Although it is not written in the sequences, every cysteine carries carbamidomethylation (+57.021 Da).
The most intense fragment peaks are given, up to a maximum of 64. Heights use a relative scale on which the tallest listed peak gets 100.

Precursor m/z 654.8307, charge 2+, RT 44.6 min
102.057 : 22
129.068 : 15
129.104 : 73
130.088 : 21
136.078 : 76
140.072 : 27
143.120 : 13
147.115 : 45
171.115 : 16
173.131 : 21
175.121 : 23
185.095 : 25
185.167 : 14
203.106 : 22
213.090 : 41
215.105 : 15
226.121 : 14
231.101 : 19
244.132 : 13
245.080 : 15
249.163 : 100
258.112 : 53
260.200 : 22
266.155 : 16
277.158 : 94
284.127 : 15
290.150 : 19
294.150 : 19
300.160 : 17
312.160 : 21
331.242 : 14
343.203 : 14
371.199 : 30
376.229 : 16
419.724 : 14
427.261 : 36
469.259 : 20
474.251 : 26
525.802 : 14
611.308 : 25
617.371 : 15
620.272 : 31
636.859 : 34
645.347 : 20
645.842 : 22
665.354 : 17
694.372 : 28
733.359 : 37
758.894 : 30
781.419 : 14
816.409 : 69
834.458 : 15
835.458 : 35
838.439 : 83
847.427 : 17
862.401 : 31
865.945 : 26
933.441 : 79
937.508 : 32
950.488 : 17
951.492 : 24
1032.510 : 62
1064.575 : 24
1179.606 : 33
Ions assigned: 175.121 is y1 +R, 290.150 is y2 +D, 620.272 is y5 +TND, 733.359 is y6 +L, 862.401 is y7 +E, 933.441 is y8 +A, 1032.510 is y9 +V, 277.158 is b2 +YL, 376.229 is b3 +V, 249.163 is a2, 300.160 is int VAE, 102.057 is imm(E), 136.078 is imm(Y)
Matches:
1) YLVAELTNDDR - 90%
Calculated mass: 1307.6357 Da | Matched intensity: 32% | Residues whose order the peaks leave open: Y1-L2, T7-D9

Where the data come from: Sample details: material: bacterial cells; medium: meat simulation medium; time: exponential growth phase. The digest was prepared with trypsin. Acquired on Q Exactive HF-X with HCD.